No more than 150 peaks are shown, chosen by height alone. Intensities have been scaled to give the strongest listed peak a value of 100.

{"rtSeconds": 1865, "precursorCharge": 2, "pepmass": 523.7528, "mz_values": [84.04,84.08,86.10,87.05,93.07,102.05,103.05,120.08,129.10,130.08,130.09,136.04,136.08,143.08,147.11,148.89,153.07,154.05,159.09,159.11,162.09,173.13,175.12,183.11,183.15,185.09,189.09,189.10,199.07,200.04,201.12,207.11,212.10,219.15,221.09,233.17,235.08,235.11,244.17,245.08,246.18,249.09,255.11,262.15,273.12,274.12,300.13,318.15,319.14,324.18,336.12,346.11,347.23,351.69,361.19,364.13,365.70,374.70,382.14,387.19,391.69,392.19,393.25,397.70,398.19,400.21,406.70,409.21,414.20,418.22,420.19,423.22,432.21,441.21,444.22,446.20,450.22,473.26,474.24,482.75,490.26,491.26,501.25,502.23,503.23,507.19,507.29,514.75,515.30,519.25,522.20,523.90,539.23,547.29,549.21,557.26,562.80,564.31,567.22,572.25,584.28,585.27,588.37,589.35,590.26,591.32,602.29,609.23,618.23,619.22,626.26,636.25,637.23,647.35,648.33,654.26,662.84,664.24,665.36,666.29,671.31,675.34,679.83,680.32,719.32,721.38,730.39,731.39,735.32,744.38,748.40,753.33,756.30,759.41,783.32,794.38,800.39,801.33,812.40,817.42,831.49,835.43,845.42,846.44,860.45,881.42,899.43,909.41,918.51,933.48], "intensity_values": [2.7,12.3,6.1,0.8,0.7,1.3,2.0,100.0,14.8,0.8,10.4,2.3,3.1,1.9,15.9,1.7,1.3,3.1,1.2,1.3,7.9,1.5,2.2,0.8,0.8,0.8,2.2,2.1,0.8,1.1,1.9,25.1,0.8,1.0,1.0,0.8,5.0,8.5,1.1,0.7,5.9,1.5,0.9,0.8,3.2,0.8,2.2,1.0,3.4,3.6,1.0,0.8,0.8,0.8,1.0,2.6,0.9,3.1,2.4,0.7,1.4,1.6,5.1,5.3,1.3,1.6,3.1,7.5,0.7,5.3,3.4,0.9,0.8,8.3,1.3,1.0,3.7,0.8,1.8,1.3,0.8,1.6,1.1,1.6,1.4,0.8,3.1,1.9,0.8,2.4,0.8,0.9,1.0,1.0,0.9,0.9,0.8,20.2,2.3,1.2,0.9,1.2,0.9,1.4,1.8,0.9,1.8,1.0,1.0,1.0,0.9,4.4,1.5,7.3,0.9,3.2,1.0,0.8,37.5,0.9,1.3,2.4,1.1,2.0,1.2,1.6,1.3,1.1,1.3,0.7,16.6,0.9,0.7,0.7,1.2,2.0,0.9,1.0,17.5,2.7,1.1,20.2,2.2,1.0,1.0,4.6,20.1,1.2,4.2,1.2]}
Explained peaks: y1 +K = 147.11 | y2 +V = 246.18 | y3 +F = 393.25 | y4 +N = 507.29 | y5 +G = 564.31 | y6 +T = 665.36 | y7 +M[Oxidation] = 812.40 | y7 2+ = 406.70 | y8 +S = 899.43 | y8 2+ = 450.22 | b2 +FS = 235.11 | b3 +M[Oxidation] = 382.14 | b6 +TGN = 654.26 | b7 +F = 801.33 | y1-H2O = 129.10 | y1-NH3 = 130.09 | y4-NH3 = 490.26 | y5-NH3 = 547.29 | y6-H2O = 647.35 | y6-NH3 = 648.33 | y6-H2O 2+ = 324.18 | y7-CH4SO = 748.40 | y7-H2O = 794.38 | y7-CH4SO 2+ = 374.70 | y7-H2O 2+ = 397.70 | y7-NH3 2+ = 398.19 | y8-CH4SO = 835.43 | y8-H2O = 881.42 | y8-CH4SO 2+ = 418.22 | y8-H2O 2+ = 441.21 | b3-H2O = 364.13 | b6-CH4SO = 590.26 | b6-H2O = 636.25 | b6-NH3 = 637.23 | b7-H2O = 783.32 | a2 = 207.11 | a6 = 626.26 | prec-H2O 2+ = 514.75 | internal M[Oxidation]T-CO = 221.09 | internal SM[Oxidation] = 235.08 | internal M[Oxidation]T = 249.09 | internal TGN-H2O = 255.11 | internal TGN = 273.12 | internal GNF = 319.14 | internal SM[Oxidation]T = 336.12 | internal NFV = 361.19 | internal TGNF = 420.19 | Imm-K-NH3 = 84.08 | Imm-N = 87.05 | Imm-F = 120.08 | internal TGN isotope = 274.12
Candidate peptides:
#1 FSM[Oxidation]TGNFVK: 0.99
Modifications: oxidation on M3
Share of listed intensity explained: 74%
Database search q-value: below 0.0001
Species: Pisum sativum
Neutral mass: 1045.491 Da

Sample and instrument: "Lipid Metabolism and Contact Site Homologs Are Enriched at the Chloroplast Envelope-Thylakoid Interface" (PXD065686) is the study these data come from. The sample material stems from Lathyrus oleraceus. Conditions of this sample: material: chloroplast membrane fraction; extract: sucrose gradient membrane fraction, in-gel tryptic digest. Proteins were proteolysed with trypsin. The instrument was Orbitrap Eclipse.